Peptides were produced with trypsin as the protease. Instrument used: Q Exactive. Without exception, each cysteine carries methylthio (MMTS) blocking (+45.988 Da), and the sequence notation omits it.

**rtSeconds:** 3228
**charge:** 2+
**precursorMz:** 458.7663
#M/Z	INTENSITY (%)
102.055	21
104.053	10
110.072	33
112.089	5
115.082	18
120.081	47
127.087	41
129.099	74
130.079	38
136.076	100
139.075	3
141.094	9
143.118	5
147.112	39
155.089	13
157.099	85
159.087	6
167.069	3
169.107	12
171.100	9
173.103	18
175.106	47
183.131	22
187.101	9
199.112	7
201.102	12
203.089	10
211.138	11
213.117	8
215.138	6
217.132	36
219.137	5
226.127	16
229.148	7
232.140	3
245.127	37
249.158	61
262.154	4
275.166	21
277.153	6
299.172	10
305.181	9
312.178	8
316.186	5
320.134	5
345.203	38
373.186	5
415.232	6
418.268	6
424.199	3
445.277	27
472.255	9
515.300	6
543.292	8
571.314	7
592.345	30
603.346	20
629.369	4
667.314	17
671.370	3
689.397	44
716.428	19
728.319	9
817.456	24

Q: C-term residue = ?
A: Lysine (K).

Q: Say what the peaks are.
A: 147.11 y1 +K; 445.28 y5; 592.35 y6 +F; 689.40 y7 +P; 345.20 y7²⁺; 817.46 y9 +GA; 157.10 b2 +VG; 472.26 b5 +APF; 299.17 VAGA internal; 373.19 GAPF internal; 415.23 APFV internal; 543.29 PFVAGA internal; 120.08 imm F

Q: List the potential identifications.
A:
#1 VGAPFVAGAK 99%

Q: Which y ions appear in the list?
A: y1, y5, y6, y7 and y9.

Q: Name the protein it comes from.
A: Large ribosomal subunit protein bL21 (rplU, A8FJP9), residues 48 to 57.